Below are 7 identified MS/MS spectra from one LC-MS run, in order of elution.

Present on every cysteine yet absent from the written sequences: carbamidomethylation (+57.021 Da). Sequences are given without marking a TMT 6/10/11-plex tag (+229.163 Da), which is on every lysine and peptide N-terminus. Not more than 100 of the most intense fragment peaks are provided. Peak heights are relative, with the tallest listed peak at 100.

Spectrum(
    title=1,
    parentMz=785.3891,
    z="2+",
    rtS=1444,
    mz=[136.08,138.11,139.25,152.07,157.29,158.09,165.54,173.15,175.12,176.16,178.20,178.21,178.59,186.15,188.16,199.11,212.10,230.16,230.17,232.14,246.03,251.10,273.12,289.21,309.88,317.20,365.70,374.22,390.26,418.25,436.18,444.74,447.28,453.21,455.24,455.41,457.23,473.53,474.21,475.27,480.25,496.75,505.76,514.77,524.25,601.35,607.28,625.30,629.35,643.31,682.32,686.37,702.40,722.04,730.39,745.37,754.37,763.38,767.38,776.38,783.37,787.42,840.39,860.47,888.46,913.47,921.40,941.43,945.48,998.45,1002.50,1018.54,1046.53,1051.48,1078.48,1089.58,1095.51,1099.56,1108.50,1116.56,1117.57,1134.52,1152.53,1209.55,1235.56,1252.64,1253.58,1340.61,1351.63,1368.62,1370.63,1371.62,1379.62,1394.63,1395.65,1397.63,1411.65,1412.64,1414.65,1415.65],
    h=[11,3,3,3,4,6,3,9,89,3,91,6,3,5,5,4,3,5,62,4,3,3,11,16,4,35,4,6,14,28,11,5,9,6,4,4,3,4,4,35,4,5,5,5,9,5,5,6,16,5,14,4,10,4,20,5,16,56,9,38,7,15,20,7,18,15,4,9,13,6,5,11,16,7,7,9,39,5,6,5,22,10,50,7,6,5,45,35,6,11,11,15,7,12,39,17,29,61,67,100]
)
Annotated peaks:
| m/z | ion |
|---|---|
| 175.12 | y1 +R |
| 453.21 | y3 +YD |
| 524.25 | y4 +A |
| 625.30 | y5 +T |
| 682.32 | y6 +G |
| 783.37 | y7 +T |
| 840.39 | y8 +G |
| 941.43 | y9 +T |
| 998.45 | y10 +G |
| 1095.51 | y11 +P |
| 1152.53 | y12 +G |
| 1253.58 | y13 +T |
| 317.20 | b1 +S |
| 418.25 | b2 +T |
| 475.27 | b3 +G |
| 629.35 | b5 +PG |
| 730.39 | b6 +T |
| 787.42 | b7 +G |
| 888.46 | b8 +T |
| 945.48 | b9 +G |
| 1046.53 | b10 +T |
| 1117.57 | b11 +A |
| 1395.65 | b13 +YD |
| 158.09 | y1-NH3 |
| 273.12 | y2-NH3 |
| 436.18 | y3-NH3 |
| 607.28 | y5-H2O |
| 1078.48 | y11-NH3 |
| 1134.52 | y12-H2O |
| 1235.56 | y13-H2O |
| 1099.56 | b11-H2O |
| 289.21 | a1 |
| 390.26 | a2 |
| 447.28 | a3 |
| 601.35 | a5 |
| 702.40 | a6 |
| 860.47 | a8 |
| 1018.54 | a10 |
| 1089.58 | a11 |
| 776.38 | precursor-H2O^2 |
| 212.10 | internal GPG |
| 136.08 | imm(Y) |
| 230.17 | whole tag |
Best match: STGPGTGTGTAYDR (prob. 99%)
Cleavages seen: 12 of 13
From protein: Claudin-3 (Cldn3, Q9Z0G9)

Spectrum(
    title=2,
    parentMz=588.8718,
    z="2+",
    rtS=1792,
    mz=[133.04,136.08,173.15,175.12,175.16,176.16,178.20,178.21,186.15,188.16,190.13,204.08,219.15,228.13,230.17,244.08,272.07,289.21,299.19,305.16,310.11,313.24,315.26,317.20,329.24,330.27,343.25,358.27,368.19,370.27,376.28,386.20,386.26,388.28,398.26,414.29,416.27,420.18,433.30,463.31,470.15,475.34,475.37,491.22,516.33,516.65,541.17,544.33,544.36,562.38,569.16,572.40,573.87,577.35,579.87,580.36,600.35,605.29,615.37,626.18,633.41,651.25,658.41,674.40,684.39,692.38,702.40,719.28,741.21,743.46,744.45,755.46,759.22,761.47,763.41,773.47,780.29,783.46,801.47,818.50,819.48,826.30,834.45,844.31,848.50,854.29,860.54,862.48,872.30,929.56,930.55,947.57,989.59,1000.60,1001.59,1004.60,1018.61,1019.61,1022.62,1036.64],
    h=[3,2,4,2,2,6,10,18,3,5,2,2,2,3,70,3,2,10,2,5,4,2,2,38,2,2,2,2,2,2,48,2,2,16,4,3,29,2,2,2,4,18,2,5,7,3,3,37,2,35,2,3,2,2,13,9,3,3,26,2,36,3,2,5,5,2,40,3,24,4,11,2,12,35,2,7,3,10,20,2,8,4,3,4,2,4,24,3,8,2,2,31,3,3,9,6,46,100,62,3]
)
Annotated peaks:
| m/z | ion |
|---|---|
| 376.28 | y1 +K |
| 475.34 | y2 +V |
| 562.38 | y3 +S |
| 633.41 | y4 +A |
| 761.47 | y5 +Q |
| 860.54 | y6 +V |
| 317.20 | b1 +S |
| 416.27 | b2 +V |
| 544.33 | b3 +Q |
| 615.37 | b4 +A |
| 702.40 | b5 +S |
| 801.47 | b6 +V |
| 358.27 | y1-H2O |
| 544.36 | y3-H2O |
| 743.46 | y5-H2O |
| 744.45 | y5-NH3 |
| 398.26 | b2-H2O |
| 684.39 | b5-H2O |
| 783.46 | b6-H2O |
| 289.21 | a1 |
| 388.28 | a2 |
| 516.33 | a3 |
| 674.40 | a5 |
| 773.47 | a6 |
| 579.87 | precursor-H2O^2 |
| 580.36 | precursor-NH3^2 |
| 228.13 | internal VQ |
| 386.20 | internal VQAS |
| 230.17 | whole tag |
Best match: SVQASVK (prob. 99%)
Cleavages seen: 6 of 6
From protein: Peroxisomal bifunctional enzyme (Ehhadh, Q9DBM2)

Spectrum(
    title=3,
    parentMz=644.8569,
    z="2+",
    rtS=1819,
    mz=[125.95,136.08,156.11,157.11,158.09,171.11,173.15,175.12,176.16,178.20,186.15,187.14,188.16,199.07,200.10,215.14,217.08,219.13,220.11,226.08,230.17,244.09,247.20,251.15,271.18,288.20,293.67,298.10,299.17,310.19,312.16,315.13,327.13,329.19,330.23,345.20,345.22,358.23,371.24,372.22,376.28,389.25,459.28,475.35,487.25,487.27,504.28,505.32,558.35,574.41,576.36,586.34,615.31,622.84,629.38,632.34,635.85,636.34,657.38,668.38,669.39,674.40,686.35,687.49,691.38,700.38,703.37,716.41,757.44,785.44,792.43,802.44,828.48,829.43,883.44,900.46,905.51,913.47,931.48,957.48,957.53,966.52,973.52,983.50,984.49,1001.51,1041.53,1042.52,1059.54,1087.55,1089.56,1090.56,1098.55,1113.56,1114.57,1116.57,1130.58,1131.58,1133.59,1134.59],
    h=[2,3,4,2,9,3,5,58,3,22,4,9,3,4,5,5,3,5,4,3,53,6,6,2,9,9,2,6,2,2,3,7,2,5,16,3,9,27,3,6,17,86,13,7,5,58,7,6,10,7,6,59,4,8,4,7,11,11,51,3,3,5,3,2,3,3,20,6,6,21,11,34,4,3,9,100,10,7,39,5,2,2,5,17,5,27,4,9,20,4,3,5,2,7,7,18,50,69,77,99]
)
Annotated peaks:
| m/z | ion |
|---|---|
| 175.12 | y1 +R |
| 288.20 | y2 +L |
| 389.25 | y3 +T |
| 504.28 | y4 +D |
| 632.34 | y5 +Q |
| 703.37 | y6 +A |
| 802.44 | y7 +V |
| 931.48 | y8 +E |
| 358.23 | b1 +Q |
| 487.27 | b2 +E |
| 586.34 | b3 +V |
| 657.38 | b4 +A |
| 785.44 | b5 +Q |
| 900.46 | b6 +D |
| 1001.51 | b7 +T |
| 157.11 | y1-H2O |
| 158.09 | y1-NH3 |
| 271.18 | y2-NH3 |
| 371.24 | y3-H2O |
| 372.22 | y3-NH3 |
| 487.25 | y4-NH3 |
| 615.31 | y5-NH3 |
| 686.35 | y6-NH3 |
| 913.47 | y8-H2O |
| 883.44 | b6-NH3 |
| 983.50 | b7-H2O |
| 984.49 | b7-NH3 |
| 330.23 | a1 |
| 459.28 | a2 |
| 558.35 | a3 |
| 629.38 | a4 |
| 757.44 | a5 |
| 973.52 | a7 |
| 635.85 | precursor-H2O^2 |
| 636.34 | precursor-NH3^2 |
| 171.11 | internal VA |
| 187.14 | internal TL-CO |
| 199.07 | internal DT-H2O |
| 200.10 | internal AQ |
| 215.14 | internal TL |
| 217.08 | internal DT |
| 244.09 | internal QD |
| 299.17 | internal VAQ |
| 315.13 | internal AQD |
| 230.17 | whole tag |
Best match: QEVAQDTLR (prob. 99%)
Cleavages seen: 8 of 8
From protein: Torsin-1A-interacting protein 2 (Tor1aip2, Q8BYU6)

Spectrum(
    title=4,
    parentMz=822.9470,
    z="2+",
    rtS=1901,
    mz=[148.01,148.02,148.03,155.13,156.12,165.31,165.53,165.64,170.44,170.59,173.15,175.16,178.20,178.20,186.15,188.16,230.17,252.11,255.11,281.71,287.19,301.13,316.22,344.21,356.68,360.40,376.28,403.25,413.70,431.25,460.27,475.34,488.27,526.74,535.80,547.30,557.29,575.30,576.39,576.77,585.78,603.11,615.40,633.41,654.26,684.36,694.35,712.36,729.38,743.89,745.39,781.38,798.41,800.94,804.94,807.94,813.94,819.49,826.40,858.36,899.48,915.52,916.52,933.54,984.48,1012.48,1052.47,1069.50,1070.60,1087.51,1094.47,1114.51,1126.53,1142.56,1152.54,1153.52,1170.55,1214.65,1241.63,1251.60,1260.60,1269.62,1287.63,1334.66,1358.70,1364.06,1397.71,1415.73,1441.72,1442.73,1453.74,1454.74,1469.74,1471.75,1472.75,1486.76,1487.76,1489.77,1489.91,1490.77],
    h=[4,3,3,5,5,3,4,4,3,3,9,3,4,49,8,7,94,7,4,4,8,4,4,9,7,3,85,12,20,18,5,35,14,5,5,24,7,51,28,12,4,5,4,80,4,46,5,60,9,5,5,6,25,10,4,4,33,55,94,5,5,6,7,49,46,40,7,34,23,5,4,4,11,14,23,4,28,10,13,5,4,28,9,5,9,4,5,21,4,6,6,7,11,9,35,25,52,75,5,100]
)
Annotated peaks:
| m/z | ion |
|---|---|
| 376.28 | y1 +K |
| 475.34 | y2 +V |
| 576.39 | y3 +T |
| 633.41 | y4 +G |
| 819.49 | y5 +W |
| 933.54 | y6 +N |
| 1070.60 | y7 +H |
| 535.80 | y7^2 |
| 1214.65 | y9 +GS |
| 1358.70 | y11 +GS |
| 287.19 | b1 +G |
| 344.21 | b2 +G |
| 431.25 | b3 +S |
| 488.27 | b4 +G |
| 575.30 | b5 +S |
| 712.36 | b6 +H |
| 356.68 | b6^2 |
| 826.40 | b7 +N |
| 413.70 | b7^2 |
| 1012.48 | b8 +W |
| 1069.50 | b9 +G |
| 1170.55 | b10 +T |
| 585.78 | b10^2 |
| 1269.62 | b11 +V |
| 615.40 | y4-H2O |
| 915.52 | y6-H2O |
| 916.52 | y6-NH3 |
| 557.29 | b5-H2O |
| 694.35 | b6-H2O |
| 1052.47 | b9-NH3 |
| 526.74 | b9-NH3^2 |
| 1152.54 | b10-H2O |
| 1153.52 | b10-NH3 |
| 576.77 | b10-H2O^2 |
| 1251.60 | b11-H2O |
| 316.22 | a2 |
| 403.25 | a3 |
| 460.27 | a4 |
| 547.30 | a5 |
| 684.36 | a6 |
| 798.41 | a7 |
| 984.48 | a8 |
| 1142.56 | a10 |
| 1241.63 | a11 |
| 813.94 | precursor-H2O^2 |
| 252.11 | internal HN |
| 301.13 | internal NW |
| 230.17 | whole tag |
Best match: GGSGSHNWGTVK (prob. 99%)
Cleavages seen: 11 of 11
From protein: SERPINE1 mRNA-binding protein 1 (Serbp1, Q9CY58)

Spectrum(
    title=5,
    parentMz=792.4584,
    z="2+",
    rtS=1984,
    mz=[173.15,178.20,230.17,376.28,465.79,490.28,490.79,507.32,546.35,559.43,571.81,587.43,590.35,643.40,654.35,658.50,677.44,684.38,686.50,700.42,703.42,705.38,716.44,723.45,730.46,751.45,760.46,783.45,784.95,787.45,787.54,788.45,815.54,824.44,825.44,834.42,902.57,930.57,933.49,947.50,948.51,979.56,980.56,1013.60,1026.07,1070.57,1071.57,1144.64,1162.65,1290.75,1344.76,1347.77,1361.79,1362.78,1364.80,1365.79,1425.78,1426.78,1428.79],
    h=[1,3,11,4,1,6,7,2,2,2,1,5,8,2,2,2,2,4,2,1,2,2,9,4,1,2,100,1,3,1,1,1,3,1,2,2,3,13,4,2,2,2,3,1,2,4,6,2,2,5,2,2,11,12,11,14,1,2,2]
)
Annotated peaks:
| m/z | ion |
|---|---|
| 376.28 | y1 +K |
| 507.32 | y2 +M |
| 654.35 | y3 +M(+15.99) |
| 587.43 | b1 +K |
| 686.50 | b2 +V |
| 815.54 | b3 +E |
| 930.57 | b4 +D |
| 465.79 | b4^2 |
| 490.28 | y2-NH3 |
| 590.35 | y3-CH4SO |
| 705.38 | y4-CH4SO |
| 834.42 | y5-CH4SO |
| 933.49 | y6-CH4SO |
| 1013.60 | b5-CH4SO |
| 1144.64 | b6-CH4SO |
| 559.43 | a1 |
| 658.50 | a2 |
| 787.54 | a3 |
| 902.57 | a4 |
| 760.46 | precursor-CH4SO^2 |
| 783.45 | precursor-H2O^2 |
| 230.17 | whole tag |
Best match: KVEDM(+15.99)MK (prob. 90%)
Cleavages seen: 6 of 6
From protein: Elongation factor 2 (Eef2, P58252)

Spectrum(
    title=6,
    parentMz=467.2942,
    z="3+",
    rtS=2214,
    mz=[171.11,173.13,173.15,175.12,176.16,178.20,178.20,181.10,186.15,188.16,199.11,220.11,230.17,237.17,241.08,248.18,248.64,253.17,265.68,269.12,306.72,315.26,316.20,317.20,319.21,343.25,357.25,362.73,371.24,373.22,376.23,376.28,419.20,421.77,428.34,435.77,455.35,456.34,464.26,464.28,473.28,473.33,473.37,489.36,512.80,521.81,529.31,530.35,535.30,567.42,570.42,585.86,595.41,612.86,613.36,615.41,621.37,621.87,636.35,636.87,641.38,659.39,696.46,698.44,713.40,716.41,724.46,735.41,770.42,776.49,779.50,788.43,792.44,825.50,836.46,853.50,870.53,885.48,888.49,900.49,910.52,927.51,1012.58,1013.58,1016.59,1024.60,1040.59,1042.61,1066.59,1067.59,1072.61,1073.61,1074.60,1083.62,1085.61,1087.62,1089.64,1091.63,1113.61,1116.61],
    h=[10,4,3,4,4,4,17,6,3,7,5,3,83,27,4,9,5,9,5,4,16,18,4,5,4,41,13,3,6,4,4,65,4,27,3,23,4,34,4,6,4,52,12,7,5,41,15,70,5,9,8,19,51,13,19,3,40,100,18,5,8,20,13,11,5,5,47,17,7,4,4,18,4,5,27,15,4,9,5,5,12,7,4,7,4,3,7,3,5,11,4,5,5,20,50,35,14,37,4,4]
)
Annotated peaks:
| m/z | ion |
|---|---|
| 376.28 | y1 +K |
| 473.33 | y2 +P |
| 237.17 | y2^2 |
| 530.35 | y3 +G |
| 265.68 | y3^2 |
| 659.39 | y4 +E |
| 788.43 | y5 +E |
| 529.31 | y7^2 +LR |
| 343.25 | b1 +I |
| 456.34 | b2 +L |
| 306.72 | b3^2 +R |
| 371.24 | b4^2 +E |
| 870.53 | b5 +E |
| 435.77 | b5^2 |
| 464.28 | b6^2 +G |
| 1024.60 | b7 +P |
| 512.80 | b7^2 |
| 641.38 | y4-H2O |
| 770.42 | y5-H2O |
| 927.51 | y6-NH3 |
| 464.26 | y6-NH3^2 |
| 1040.59 | y7-NH3 |
| 595.41 | b3-NH3 |
| 724.46 | b4-NH3 |
| 362.73 | b4-NH3^2 |
| 853.50 | b5-NH3 |
| 910.52 | b6-NH3 |
| 315.26 | a1 |
| 428.34 | a2 |
| 230.17 | whole tag |
Best match: ILREEGPK (prob. 99%)
Cleavages seen: 7 of 7
From protein: Electrogenic aspartate/glutamate antiporter SLC25A13, mitochondrial (Slc25a13, Q9QXX4)

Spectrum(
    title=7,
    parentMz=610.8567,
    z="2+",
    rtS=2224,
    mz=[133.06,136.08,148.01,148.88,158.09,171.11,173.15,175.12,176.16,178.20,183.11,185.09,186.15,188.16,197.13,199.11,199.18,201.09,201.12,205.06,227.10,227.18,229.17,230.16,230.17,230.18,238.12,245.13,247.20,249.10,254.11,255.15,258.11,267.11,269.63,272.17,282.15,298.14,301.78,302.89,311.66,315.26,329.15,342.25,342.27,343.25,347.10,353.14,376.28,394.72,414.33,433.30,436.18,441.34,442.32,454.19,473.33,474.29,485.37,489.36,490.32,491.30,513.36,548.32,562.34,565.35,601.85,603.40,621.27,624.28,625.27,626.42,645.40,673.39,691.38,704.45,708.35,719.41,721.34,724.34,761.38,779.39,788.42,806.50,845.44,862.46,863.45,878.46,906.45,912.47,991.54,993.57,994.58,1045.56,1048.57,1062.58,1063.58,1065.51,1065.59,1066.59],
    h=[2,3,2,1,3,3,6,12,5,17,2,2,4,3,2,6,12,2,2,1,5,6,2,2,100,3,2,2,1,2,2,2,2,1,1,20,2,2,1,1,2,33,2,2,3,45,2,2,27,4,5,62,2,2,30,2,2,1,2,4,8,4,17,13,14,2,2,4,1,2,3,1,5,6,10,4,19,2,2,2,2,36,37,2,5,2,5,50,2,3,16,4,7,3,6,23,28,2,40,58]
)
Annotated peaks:
| m/z | ion |
|---|---|
| 376.28 | y1 +K |
| 433.30 | y2 +G |
| 548.32 | y3 +D |
| 708.35 | y4 +C |
| 779.39 | y5 +A |
| 878.46 | y6 +V |
| 343.25 | b1 +I |
| 442.32 | b2 +V |
| 513.36 | b3 +A |
| 673.39 | b4 +C |
| 788.42 | b5 +D |
| 845.44 | b6 +G |
| 761.38 | y5-H2O |
| 315.26 | a1 |
| 414.33 | a2 |
| 485.37 | a3 |
| 645.40 | a4 |
| 601.85 | precursor-H2O^2 |
| 171.11 | internal VA |
| 347.10 | internal ACD |
| 230.17 | whole tag |
Best match: IVACDGK (prob. 99%)
Cleavages seen: 6 of 6
From protein: Transcription initiation factor IIA subunit 2 (Gtf2a2, Q80ZM7)

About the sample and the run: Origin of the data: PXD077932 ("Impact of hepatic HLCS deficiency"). Derived from Mus musculus. Recorded for this sample: run type: fraction series; material: liver; genotype: Hlcs floxed; time: 24 h fasted; tmt mix: eGFP-injected control and iCre-injected Hlcs liver knockout; fraction: 5. Proteins were digested with trypsin. MS instrument: Orbitrap Fusion Lumos | fragmentation: HCD.